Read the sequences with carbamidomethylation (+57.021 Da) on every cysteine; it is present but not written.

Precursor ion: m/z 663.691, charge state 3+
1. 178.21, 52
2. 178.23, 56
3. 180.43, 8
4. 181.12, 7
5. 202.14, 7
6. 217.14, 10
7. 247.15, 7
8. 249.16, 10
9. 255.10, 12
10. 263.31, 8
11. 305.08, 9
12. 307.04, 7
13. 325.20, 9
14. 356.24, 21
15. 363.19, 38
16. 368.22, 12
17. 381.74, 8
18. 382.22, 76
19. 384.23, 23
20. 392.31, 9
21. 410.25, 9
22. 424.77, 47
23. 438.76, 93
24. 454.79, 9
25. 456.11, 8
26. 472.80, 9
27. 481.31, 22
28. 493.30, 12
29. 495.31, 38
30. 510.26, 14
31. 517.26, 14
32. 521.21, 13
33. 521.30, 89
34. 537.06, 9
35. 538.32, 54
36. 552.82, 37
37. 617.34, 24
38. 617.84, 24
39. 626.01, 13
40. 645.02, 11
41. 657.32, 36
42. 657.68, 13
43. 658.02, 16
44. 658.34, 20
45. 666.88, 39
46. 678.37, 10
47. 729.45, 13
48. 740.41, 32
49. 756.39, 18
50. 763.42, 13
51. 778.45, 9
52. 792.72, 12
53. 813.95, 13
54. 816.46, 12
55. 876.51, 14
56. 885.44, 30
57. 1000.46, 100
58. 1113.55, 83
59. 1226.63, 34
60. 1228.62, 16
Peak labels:
ion	m/z
y3	363.19
y4	510.26
y5	657.32
y6	756.39
y7	885.44
y8	1000.46
y9	1113.55
y10	1226.63
b3	384.23
b4	521.30
b5	763.42
b5^2	382.22
b6	876.51
b6^2	438.76
b7^2	495.31
b8^2	552.82
b9^2	617.34
b10^2	666.88
b11^2	740.41
b12^2	813.95
a3	356.24
a4	493.30
prec-H2O^3	657.68
prec-NH3^3	658.02
b9^2 13C	617.84
Candidate sequences: {"RNIHK[GG]LLDEVFFSEK": 0.99}
Modifications: a diglycine remnant of ubiquitin on K5
Elemental formula: C90H141N25O26
Monoisotopic mass: 1988.0480 Da
Matched intensity: 63%
Cleavages seen: 10 of 14
Organism: Homo sapiens

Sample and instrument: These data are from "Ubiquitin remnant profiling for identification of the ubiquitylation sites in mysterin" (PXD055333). The sample was taken from Homo sapiens. The sample: strain: HEK293T; material: cells; genotype: mysterin wild type overexpression; extract: K-ε-GG ubiquitin remnant peptide enrichment. The protease here was trypsin. Precursors were fragmented using HCD; instrument: Orbitrap Fusion Lumos.